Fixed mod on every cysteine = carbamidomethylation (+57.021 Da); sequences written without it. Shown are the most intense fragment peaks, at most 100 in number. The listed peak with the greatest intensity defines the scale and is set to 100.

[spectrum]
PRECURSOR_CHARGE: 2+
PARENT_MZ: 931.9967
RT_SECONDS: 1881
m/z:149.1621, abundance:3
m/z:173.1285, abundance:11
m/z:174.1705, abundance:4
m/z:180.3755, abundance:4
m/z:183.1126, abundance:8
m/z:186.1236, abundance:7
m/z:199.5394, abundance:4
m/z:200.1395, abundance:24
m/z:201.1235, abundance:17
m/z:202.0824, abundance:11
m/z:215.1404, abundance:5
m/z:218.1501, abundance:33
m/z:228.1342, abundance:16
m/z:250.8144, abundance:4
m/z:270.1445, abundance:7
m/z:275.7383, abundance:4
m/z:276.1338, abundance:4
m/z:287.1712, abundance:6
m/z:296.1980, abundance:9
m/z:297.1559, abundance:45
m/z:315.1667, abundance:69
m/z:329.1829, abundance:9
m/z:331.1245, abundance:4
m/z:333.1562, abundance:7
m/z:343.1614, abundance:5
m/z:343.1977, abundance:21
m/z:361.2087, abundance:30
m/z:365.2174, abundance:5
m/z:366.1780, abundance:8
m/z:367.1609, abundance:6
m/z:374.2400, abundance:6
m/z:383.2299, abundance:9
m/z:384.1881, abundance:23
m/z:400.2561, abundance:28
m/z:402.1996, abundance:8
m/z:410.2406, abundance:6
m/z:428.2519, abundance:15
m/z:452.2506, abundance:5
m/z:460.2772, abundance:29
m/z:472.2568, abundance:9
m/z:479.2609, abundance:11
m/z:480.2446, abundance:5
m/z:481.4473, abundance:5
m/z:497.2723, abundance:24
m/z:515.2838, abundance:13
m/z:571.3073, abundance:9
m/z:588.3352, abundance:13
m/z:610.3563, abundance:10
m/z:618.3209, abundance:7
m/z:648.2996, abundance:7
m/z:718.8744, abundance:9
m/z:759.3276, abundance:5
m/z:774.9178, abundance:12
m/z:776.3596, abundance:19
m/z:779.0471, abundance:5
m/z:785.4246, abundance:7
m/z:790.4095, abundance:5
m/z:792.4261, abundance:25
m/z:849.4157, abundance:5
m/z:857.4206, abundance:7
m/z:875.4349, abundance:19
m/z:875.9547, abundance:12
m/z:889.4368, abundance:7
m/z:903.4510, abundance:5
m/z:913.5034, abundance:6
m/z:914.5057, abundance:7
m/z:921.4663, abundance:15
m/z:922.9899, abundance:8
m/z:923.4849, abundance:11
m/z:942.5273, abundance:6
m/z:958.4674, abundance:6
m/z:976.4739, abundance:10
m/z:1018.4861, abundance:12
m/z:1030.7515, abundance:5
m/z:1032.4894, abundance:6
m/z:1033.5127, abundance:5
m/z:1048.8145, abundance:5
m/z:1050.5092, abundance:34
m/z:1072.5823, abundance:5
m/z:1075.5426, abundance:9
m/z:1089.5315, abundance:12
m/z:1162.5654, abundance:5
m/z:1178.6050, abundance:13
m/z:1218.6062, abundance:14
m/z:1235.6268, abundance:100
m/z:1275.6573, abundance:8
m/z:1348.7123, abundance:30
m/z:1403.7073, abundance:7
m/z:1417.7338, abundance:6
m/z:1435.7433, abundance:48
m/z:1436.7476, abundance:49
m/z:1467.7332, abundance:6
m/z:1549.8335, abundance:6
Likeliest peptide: ISNISIGKEEGFQVE[Methyl]AK
Conf.: good, 90%
Not ruled out: n/a
Elemental formula: C82H135N21O28; Monoisotopic mass: 1861.9785 Da; Explained intensity: 70%; Backbone bonds with an ion: 13 of 16; Protein's organism: Flavobacterium johnsoniae; Measured neutral mass: 1861.979 Da
Peaks accounted for: [(173.1285, "a2"), (183.1126, "b2-H2O"), (186.1236, "GK internal"), (200.1395, "y2-H2O"), (201.1235, "b2"), (202.0824, "SN internal"), (218.1501, "y2"), (228.1342, "NI internal"), (276.1338, "FQ internal"), (287.1712, "a3"), (297.1559, "b3-H2O"), (315.1667, "b3"), (333.1562, "GFQ internal"), (343.1977, "y3-H2O"), (361.2087, "y3"), (400.2561, "a4"), (402.1996, "SNIS internal"), (410.2406, "b4-H2O"), (428.2519, "b4"), (460.2772, "y4"), (497.2723, "b5-H2O"), (515.2838, "b5"), (571.3073, "y5-NH3"), (588.3352, "y5"), (610.3563, "b6-H2O"), (618.3209, "y11²⁺"), (774.9178, "y14²⁺"), (792.4261, "y7"), (903.4510, "y8-H2O"), (921.4663, "y8"), (922.9899, "prec-H2O²⁺"), (923.4849, "prec-NH3²⁺"), (942.5273, "b9"), (1050.5092, "y9"), (1178.6050, "y10"), (1218.6062, "y11-NH3"), (1235.6268, "y11"), (1275.6573, "b12"), (1348.7123, "y12"), (1403.7073, "b13"), (1417.7338, "y13-H2O"), (1435.7433, "y13"), (1436.7476, "y13 isotope")]

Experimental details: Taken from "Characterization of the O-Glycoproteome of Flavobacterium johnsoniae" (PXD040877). Origin (species): Flavobacterium johnsoniae UW101. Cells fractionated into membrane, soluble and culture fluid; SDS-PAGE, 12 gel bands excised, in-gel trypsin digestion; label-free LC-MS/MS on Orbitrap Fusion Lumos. Conditions of this sample: strain: UW101; extract: SDS-PAGE gel bands, trypsin digest. The digesting enzyme was trypsin. What were the spectra measured on? Orbitrap Fusion Lumos.